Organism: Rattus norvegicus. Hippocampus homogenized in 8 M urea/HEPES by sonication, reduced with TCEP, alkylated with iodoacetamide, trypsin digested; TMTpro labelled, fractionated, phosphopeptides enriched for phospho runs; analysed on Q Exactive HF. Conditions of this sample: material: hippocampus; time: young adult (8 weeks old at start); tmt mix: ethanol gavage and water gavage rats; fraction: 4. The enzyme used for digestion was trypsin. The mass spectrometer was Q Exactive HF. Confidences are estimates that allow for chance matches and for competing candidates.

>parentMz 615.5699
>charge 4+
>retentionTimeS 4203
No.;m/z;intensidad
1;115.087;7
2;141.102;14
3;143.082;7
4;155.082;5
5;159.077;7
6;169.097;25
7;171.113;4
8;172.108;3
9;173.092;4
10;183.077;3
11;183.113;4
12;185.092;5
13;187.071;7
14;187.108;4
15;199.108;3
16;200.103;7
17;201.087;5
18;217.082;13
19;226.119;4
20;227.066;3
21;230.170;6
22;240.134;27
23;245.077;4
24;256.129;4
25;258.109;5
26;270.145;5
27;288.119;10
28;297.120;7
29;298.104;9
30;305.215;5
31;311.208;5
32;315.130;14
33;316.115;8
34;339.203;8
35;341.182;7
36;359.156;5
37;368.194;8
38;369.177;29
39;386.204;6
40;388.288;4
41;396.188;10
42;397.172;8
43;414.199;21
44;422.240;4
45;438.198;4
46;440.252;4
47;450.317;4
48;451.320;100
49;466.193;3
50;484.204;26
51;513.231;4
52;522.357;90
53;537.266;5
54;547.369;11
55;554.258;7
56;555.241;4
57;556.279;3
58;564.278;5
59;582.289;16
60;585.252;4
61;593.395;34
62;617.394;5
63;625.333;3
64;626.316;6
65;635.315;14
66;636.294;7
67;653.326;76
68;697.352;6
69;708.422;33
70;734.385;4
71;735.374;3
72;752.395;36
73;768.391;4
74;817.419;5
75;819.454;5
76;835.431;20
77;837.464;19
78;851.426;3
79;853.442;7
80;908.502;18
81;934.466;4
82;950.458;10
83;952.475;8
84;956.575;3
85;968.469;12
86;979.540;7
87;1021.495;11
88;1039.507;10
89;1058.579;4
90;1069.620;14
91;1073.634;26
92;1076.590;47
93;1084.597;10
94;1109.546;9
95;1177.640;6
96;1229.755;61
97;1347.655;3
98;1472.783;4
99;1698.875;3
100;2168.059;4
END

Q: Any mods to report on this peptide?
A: Yes, it is modified: a TMTpro tag on K23.

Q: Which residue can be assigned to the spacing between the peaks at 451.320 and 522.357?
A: Spacing 71.037 -> alanine (A), residue mass 71.037.

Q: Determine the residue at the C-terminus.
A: Lysine, i.e. K.

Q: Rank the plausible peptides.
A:
- QADVPAAVTDAAATTPAAEDAAK[+304.2071]: confident, 99%

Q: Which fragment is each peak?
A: internal-AA-CO 115.087, internal-PA-CO 141.102, internal-AA 143.082, internal-AT-H2O 155.082, internal-AD-CO 159.077, internal-PA 169.097, internal-AV 171.113, a2 172.108, internal-AT 173.092, b2-NH3 183.077, internal-AD 187.071, internal-TP 199.108, b2 200.103, internal-AE 201.087, internal-TD 217.082, internal-ED-H2O 227.066, internal-PAA 240.134, internal-ED 245.077, internal-DAA 258.109, internal-TPA 270.145, internal-TDA 288.119, b3-H2O 297.120, b3-NH3 298.104, intact tag 305.215, b3 315.130, internal-AED 316.115, internal-VPAA 339.203, internal-TPAA 341.182, internal-TDAA 359.156, internal-PAAE 369.177, a4 386.204, b4-H2O 396.188, b4-NH3 397.172, b4 414.199, internal-PAAVT 440.252, y1 451.320, internal-PAAED 484.204, y2 522.357, internal-PAAEDA 555.241, b6-H2O 564.278, b6 582.289, y3 593.395, a7 625.333, b7-H2O 635.315, b7-NH3 636.294, b7 653.326, y4 708.422, b8-H2O 734.385, b8-NH3 735.374, b8 752.395, y5-H2O 819.454, b9-H2O 835.431, y5 837.464, b9 853.442, y6 908.502, b10-H2O 950.458, b10 968.469, y7 979.540, b11-H2O 1021.495, b11 1039.507, y8-H2O 1058.579, y8 1076.590, y9 1177.640

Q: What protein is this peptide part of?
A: Neuromodulin (Gap43, P07936), residues 158 to 180.

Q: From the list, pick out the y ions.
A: y1, y2, y3, y4, y5, y6, y7, y8 and y9.